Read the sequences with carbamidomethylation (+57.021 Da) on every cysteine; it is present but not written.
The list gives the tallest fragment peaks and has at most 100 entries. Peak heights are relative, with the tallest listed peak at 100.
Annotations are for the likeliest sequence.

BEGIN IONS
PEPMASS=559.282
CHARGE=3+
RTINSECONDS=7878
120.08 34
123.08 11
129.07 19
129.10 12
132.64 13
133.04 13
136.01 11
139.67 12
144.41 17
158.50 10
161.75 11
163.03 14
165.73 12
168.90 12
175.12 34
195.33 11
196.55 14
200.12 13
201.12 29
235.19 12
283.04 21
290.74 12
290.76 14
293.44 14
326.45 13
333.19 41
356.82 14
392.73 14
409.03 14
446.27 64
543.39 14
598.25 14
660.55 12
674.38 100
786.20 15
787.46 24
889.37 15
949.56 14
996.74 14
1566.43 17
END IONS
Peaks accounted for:
175.12: y1
333.19: y3
446.27: y4
674.38: y6
787.46: y7
129.07: b2
889.37: b9
598.25: b7-H2O
133.04: imm C(cam)
Interpretation: GAGTEEACLIDILASR
Posterior probability: 90%
Modified residues: only the fixed ones | Molecular formula: C69H118N20O26S | Intensity explained: 42% | Organism: Sparus aurata | Observed mass: 1674.824 Da

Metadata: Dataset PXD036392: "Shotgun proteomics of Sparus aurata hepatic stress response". Taxonomy: Sparus aurata. Recorded for this sample: material: liver; trial: net handling; time: 45 days. The sample was digested using trypsin. MS used: Q Exactive.